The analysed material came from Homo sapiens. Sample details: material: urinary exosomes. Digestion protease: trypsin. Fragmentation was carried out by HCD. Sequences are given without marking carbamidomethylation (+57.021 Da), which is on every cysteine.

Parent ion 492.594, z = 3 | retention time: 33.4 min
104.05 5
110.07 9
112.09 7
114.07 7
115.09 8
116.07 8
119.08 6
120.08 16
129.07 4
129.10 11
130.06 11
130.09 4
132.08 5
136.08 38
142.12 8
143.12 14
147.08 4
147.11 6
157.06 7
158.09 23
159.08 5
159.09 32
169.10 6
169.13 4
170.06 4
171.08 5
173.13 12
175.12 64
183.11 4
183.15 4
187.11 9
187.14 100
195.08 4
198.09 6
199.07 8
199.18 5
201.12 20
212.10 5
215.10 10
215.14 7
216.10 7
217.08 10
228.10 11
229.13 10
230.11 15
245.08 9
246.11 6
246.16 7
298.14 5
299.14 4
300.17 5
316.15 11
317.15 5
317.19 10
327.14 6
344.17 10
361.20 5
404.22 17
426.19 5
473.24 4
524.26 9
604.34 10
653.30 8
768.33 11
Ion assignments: [(175.12, "y1+ +R"), (246.16, "y2+ +A"), (317.19, "y3+ +A"), (404.22, "y4+ +S"), (604.34, "y6+ +LS"), (215.10, "b2+ +VD"), (316.15, "b3+ +T"), (158.09, "y1-NH3+"), (229.13, "y2-NH3+"), (300.17, "y3-NH3+"), (473.24, "y5-H2O+"), (298.14, "b3-H2O+"), (426.19, "b4-H2O+"), (187.11, "a2+"), (212.10, "internal SAA-H2O"), (228.10, "internal SSA-H2O"), (230.11, "internal SAA"), (246.11, "internal SSA"), (112.09, "imm(R-NH3)")]
ID: VDTQSLDLLSSAAR (high, 99%)
Modifications: none
Intensity explained: 33%
Bond coverage: 7 of 13
Protein match: Prominin-2 (PROM2, Q8N271)
Protein positions: 590-603
Organism: Homo sapiens
Residues whose order the peaks leave open: V1-D2, Q4-L8, L9-S10